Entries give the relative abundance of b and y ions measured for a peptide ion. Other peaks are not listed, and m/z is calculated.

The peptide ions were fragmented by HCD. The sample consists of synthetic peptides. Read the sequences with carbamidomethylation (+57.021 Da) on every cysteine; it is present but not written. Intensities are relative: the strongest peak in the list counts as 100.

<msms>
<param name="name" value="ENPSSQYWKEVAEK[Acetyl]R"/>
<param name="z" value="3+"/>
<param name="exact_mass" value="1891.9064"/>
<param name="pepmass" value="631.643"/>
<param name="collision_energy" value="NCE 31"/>
<peak_mz>175.119 244.093 273.156 345.224 451.259 474.267 544.298 545.304 625.830 644.373 689.859 733.375 773.415 776.891 825.418 901.510 1087.589 1250.653</peak_mz>
<h>4 8 1 12 9 8 4 29 7 16 5 24 29 35 100 15 14 6</h>
<assignment>"y1" "b2" "y4++" "y2" "y7++" "y3" "y8++" "y4" "y9++" "y5" "y10++" "y11++" "y6" "y12++" "y13++" "y7" "y8" "y9"</assignment>
</msms>

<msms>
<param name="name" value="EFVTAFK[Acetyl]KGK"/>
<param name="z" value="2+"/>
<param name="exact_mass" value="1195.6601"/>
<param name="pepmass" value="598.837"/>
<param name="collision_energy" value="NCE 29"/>
<peak_mz>147.113 204.134 277.118 325.205 332.229 360.724 376.187 411.248 460.782 477.234 502.335 534.316 548.271 649.403 720.440 821.488 920.556 1050.562 1067.625</peak_mz>
<h>3 9 58 2 16 5 8 23 30 3 16 15 2 38 44 100 45 3 1</h>
<assignment>"y1" "y2" "b2" "y5++" "y3" "y6++" "b3" "y7++" "y8++" "b4" "y4" "y9++" "b5" "y5" "y6" "y7" "y8" "b9" "y9"</assignment>
</msms>

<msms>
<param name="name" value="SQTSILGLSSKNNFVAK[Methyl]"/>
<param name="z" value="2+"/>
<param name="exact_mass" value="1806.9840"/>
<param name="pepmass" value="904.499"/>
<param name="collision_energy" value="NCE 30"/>
<peak_mz>161.128 216.098 232.166 317.146 331.234 404.178 517.262 646.372 687.367 702.914 706.388 746.430 796.954 834.483 921.515 1008.547 1121.631 1178.653 1291.737 1404.821 1491.853</peak_mz>
<h>5 34 12 16 5 11 13 13 5 5 15 15 25 14 19 58 19 100 68 10 6</h>
<assignment>"y1" "b2" "y2" "b3" "y3" "b4" "b5" "y12++" "b7" "y13++" "y6" "y14++" "y15++" "y7" "y8" "y9" "y10" "y11" "y12" "y13" "y14"</assignment>
</msms>

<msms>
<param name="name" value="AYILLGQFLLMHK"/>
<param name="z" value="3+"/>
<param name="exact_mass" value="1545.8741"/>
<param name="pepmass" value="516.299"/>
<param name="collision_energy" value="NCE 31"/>
<peak_mz>147.113 235.108 284.172 348.192 394.728 415.212 458.757 461.276 487.268 528.296 543.810 574.360 600.352 641.380 656.894 738.426 788.449 916.507 973.529 1086.613 1199.697</peak_mz>
<h>15 88 36 26 4 29 6 7 31 35 60 2 37 28 16 1 46 10 100 54 10</h>
<assignment>"y1" "b2" "y2" "b3" "y6++" "y3" "y7++" "b4" "y8++" "y4" "y9++" "b5" "y10++" "y5" "y11++" "y12++" "y6" "y7" "y8" "y9" "y10"</assignment>
</msms>

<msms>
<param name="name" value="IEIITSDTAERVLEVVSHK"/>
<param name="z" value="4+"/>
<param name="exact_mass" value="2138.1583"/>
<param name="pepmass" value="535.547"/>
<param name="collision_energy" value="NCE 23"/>
<peak_mz>235.640 243.134 285.174 356.218 371.204 456.593 469.302 470.272 494.935 523.946 557.628 569.341 570.350 595.323 598.343 615.322 633.018 633.862 664.856 676.032 684.386 698.383 721.398 741.899 772.409 785.415 785.920 835.939 892.481</peak_mz>
<h>3 86 4 20 6 9 9 9 3 6 27 6 6 40 16 4 100 19 4 17 19 9 1 13 4 26 23 77 11</h>
<assignment>"y4++" "b2" "y5++" "b3" "y3" "y12+++" "b4" "y4" "y13+++" "y14+++" "y15+++" "y5" "b5" "y16+++" "y10++" "b11++" "y17+++" "y11++" "b12++" "y18+++" "y12++" "y6" "b13++" "y13++" "b7" "y14++" "b14++" "y15++" "y16++"</assignment>
</msms>

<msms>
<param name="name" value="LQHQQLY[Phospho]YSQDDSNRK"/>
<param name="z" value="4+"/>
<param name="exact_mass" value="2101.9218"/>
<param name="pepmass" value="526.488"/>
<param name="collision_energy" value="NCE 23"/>
<peak_mz>242.150 252.648 254.137 310.162 318.167 367.675 374.709 379.209 431.704 475.220 490.208 496.223 504.289 507.267 532.895 556.752 575.581 577.755 619.316 621.271 635.326 652.946 663.953 678.267 734.343 734.809 742.814 748.410 991.440 1154.503</peak_mz>
<h>3 14 2 20 11 3 9 9 6 32 33 14 9 8 3 74 9 6 7 51 22 9 26 100 11 33 5 8 2 2</h>
<assignment>"b2" "y4++" "b4++" "y5++" "b5++" "y6++" "b6++" "b3" "y7++" "y8++" "y11+++" "b7++" "y4" "b4" "y12+++" "y9++" "y13+++" "b8++" "y5" "b9++" "b5" "b15+++" "y15+++" "y10++" "y6" "y11++" "b11++" "b6" "b7" "b8"</assignment>
</msms>

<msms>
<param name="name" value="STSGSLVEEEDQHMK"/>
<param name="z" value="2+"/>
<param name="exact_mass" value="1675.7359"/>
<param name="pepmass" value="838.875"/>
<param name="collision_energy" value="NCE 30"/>
<peak_mz>147.113 189.087 278.153 333.140 415.212 420.173 533.257 543.271 572.751 632.325 658.298 701.319 744.835 787.340 795.359 916.383 1045.426 1144.494 1257.578 1344.610 1401.631 1488.663</peak_mz>
<h>5 16 14 3 17 10 10 20 8 4 21 9 23 18 4 38 100 79 24 10 11 12</h>
<assignment>"y1" "b2" "y2" "b4" "y3" "b5" "b6" "y4" "y9++" "b7" "y5" "y12++" "y13++" "y6" "y14++" "y7" "y8" "y9" "y10" "y11" "y12" "y13"</assignment>
</msms>